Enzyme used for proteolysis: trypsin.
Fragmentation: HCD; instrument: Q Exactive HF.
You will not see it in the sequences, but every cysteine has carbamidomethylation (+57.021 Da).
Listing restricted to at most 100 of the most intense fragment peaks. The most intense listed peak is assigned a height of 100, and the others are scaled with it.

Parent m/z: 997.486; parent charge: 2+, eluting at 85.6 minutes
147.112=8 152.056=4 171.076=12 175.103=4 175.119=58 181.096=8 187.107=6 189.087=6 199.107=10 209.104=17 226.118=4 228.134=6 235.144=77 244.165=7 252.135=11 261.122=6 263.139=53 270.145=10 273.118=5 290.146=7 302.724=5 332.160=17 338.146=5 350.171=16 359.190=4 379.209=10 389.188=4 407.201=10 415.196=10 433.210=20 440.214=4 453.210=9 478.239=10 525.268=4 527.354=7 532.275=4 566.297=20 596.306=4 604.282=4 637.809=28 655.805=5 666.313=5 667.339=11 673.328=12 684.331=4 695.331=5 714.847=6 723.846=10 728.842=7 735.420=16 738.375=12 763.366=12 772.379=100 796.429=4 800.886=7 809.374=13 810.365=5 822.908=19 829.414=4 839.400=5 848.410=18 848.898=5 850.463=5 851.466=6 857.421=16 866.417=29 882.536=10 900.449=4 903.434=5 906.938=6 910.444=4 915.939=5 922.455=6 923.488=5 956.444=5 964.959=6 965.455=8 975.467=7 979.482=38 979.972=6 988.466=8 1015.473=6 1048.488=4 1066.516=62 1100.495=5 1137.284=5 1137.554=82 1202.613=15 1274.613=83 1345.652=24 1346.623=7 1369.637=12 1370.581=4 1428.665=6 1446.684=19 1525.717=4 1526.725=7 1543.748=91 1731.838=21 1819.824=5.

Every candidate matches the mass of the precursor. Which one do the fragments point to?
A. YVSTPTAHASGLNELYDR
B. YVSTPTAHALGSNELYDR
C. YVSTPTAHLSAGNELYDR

The answer is A, YVSTPTAHASGLNELYDR. A count of matched b and y ions gives 30 for A, 27 for B and 26 for C.

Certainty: confident
Peak assignments: 171.076 -> internal-ST-H2O | 175.119 -> y_1+ | 181.096 -> internal-TP-H2O | 187.107 -> internal-VS | 189.087 -> internal-ST | 199.107 -> internal-TP | 209.104 -> internal-AH | 228.134 -> internal-LN | 235.144 -> a_2+ | 252.135 -> internal-PTA-H2O | 263.139 -> b_2+ | 270.145 -> internal-PTA | 273.118 -> y_2-NH3+ | 290.146 -> y_2+ | 332.160 -> b_3-H2O+ | 350.171 -> b_3+ | 407.201 -> internal-PTAH | 433.210 -> b_4-H2O+ | 453.210 -> y_3+ | 478.239 -> internal-PTAHA | 566.297 -> y_4+ | 637.809 -> y_11++ | 673.328 -> y_12++ | 695.331 -> y_5+ | 714.847 -> b_14++ | 723.846 -> y_13++ | 763.366 -> y_14-H2O++ | 772.379 -> y_14++ | 809.374 -> y_6+ | 822.908 -> y_15++ | 829.414 -> a_8+ | 839.400 -> b_8-H2O+ | 857.421 -> b_8+ | 866.417 -> y_16++ | 906.938 -> y_17-H2O++ | 910.444 -> b_17++ | 915.939 -> y_17++ | 922.455 -> y_7+ | 979.482 -> y_8+ | 988.466 -> precursor-H2O++ | 1015.473 -> b_10+ | 1048.488 -> y_9-H2O+ | 1066.516 -> y_9+ | 1137.554 -> y_10+ | 1274.613 -> y_11+ | 1345.652 -> y_12+ | 1428.665 -> b_14+ | 1446.684 -> y_13+ | 1525.717 -> y_14-H2O+ | 1526.725 -> y_14-NH3+ | 1543.748 -> y_14+ | 1731.838 -> y_16+ | 1819.824 -> b_17+